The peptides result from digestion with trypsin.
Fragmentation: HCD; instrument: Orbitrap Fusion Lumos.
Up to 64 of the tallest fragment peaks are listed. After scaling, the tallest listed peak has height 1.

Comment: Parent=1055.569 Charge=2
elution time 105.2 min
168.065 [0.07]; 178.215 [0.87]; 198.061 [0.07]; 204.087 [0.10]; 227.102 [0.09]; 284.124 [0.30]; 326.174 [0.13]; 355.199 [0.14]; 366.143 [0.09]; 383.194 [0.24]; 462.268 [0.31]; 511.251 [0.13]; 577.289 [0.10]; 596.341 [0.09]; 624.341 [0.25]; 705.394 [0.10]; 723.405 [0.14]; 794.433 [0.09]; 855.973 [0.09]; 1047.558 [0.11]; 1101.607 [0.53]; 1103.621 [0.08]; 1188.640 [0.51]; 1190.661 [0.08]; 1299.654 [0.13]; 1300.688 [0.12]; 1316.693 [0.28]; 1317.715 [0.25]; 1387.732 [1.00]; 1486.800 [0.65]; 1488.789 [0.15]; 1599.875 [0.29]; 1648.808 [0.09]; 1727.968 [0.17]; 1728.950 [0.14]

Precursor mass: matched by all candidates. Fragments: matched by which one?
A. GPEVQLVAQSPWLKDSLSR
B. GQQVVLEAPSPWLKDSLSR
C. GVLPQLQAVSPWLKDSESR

Option A.

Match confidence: almost certain
Peak assignments: 462.268 [y4] | 577.289 [y5] | 705.394 [y6] | 1101.607 [y9] | 1188.640 [y10] | 1316.693 [y11] | 1387.732 [y12] | 1486.800 [y13] | 1599.875 [y14] | 1727.968 [y15] | 284.124 [b3] | 383.194 [b4] | 511.251 [b5] | 624.341 [b6] | 723.405 [b7] | 794.433 [b8] | 1299.654 [y11-NH3] | 855.973 [y15-NH3^2+] | 355.199 [a4] | 596.341 [a6] | 227.102 [int(PE)] | 326.174 [int(PEV)]